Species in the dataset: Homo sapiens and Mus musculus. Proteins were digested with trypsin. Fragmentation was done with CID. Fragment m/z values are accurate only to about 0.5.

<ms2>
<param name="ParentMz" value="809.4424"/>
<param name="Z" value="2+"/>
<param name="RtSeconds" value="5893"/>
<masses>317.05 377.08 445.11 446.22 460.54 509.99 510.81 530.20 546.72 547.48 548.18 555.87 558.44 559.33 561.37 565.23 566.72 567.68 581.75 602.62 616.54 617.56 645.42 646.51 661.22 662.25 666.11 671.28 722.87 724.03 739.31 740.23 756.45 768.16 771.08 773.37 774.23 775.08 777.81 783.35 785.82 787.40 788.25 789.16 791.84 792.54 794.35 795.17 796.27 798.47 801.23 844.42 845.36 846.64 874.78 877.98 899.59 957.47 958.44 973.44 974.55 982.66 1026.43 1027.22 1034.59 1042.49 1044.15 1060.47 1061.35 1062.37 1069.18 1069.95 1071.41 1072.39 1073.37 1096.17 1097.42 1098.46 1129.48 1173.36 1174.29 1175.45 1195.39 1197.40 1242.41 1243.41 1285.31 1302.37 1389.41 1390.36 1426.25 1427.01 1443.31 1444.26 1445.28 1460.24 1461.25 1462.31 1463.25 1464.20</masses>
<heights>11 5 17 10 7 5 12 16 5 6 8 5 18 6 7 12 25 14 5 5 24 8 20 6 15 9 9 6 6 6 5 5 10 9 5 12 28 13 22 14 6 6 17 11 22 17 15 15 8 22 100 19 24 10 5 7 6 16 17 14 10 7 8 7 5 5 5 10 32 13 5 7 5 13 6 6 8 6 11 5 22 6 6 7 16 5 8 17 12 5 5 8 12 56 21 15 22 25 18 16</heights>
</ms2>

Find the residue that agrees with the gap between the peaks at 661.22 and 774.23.
The gap amounts to 113.01; the matching residue is leucine or isoleucine (L/I) at residue mass 113.08.

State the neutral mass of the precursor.
First m/z − 1.00728, then × 2: 1616.870 Da.

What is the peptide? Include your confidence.
[TMT6plex]-SQLSQALNGLSDR [near certain, 99%]

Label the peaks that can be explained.
y3 = 377.08, y6 = 661.22, y7 = 774.23, y8 = 845.36, y9 = 973.44, y10 = 1060.47, b1 = 317.05, b2 = 445.11, b3 = 558.44, b4 = 645.42, b5 = 773.37, b6 = 844.42, b7 = 957.47, b8 = 1071.41, y10-H2O = 1042.49, a3 or y5-NH3 = 530.20, b5-NH3 or y7-H2O = 756.45, precursor-NH3++ = 801.23, b3 iso1 = 559.33, b4 iso1 = 646.51, y7 iso1 = 775.08, y9 iso1 = 974.55